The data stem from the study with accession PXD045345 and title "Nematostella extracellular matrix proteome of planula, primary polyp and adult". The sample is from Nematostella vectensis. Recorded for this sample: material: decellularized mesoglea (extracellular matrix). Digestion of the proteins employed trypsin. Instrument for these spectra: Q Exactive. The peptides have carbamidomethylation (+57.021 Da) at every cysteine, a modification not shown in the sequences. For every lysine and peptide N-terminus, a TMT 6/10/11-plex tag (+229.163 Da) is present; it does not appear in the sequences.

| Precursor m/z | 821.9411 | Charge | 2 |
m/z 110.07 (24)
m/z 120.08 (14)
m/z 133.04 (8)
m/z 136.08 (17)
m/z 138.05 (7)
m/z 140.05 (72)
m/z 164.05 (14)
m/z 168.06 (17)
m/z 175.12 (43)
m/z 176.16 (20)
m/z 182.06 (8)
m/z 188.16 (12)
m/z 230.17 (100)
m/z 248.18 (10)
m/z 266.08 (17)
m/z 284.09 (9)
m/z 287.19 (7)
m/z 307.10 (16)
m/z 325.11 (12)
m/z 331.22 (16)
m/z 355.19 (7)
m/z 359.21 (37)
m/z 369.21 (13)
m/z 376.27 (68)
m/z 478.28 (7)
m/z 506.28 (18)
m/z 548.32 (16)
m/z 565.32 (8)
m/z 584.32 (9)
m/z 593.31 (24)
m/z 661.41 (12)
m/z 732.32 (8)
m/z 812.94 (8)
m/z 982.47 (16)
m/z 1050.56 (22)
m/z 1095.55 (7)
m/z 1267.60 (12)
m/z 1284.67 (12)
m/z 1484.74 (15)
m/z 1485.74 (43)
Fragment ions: 376.27 = y1 +K, 548.32 = y3 +GD, 661.41 = y4 +I, 1050.56 = y7 +PYE, 1284.67 = y9 +FS, 359.21 = b1 +E, 506.28 = b2 +F, 593.31 = b3 +S, 982.47 = b6 +PYE, 1095.55 = b7 +I, 1267.60 = b9 +GD, 331.22 = a1, 478.28 = a2, 565.32 = a3, 812.94 = prec-H2O++, 120.08 = Imm-F, 136.08 = Imm-Y, 230.17 = tag ion
Putative IDs: {"EFSPYEIGDK": 0.99}
Modified residues: only the fixed ones
Theoretical neutral mass: 1641.8656 Da
Cleavages seen: 6 of 9
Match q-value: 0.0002
Source protein: Nucleoside diphosphate kinase-like domain-containing protein (NEMVEDRAFT_v1g220197, A7T003)
Location: 1340-1349
Species: Nematostella vectensis
Precursor neutral mass: 1641.868 Da
Order not shown by the fragments: P4-E6, G8-D9